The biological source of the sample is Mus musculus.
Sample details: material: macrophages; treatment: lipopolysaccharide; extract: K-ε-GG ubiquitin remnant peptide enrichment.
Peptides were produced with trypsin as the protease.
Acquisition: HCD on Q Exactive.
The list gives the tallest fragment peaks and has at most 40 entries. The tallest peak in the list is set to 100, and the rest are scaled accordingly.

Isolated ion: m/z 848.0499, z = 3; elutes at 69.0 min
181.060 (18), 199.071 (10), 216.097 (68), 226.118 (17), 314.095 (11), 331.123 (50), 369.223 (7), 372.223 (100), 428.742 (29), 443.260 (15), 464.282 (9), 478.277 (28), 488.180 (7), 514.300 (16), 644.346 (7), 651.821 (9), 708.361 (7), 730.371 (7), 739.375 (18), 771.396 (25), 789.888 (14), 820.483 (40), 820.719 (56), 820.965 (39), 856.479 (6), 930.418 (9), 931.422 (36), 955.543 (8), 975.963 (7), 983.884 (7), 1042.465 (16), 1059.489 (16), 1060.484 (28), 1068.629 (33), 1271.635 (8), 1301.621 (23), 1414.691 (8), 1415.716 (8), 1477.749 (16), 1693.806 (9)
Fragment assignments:
- 199.07: b2-NH3
- 216.10: b2
- 226.12: internal-PQ
- 314.10: b3-NH3
- 331.12: b3
- 372.22: y3
- 443.26: y4
- 514.30: y5
- 771.40: y8
- 931.42: y9
- 1042.47: y10-NH3
- 1059.49: y10
- 1301.62: y11
Ranking: {"SQDFDWADYLK(gg)QC(cam)GAEAAPQK": 0.99}
Precursor mass error: +1.9 ppm
Cleavages seen: 9 of 20
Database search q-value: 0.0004
Organism: Mus musculus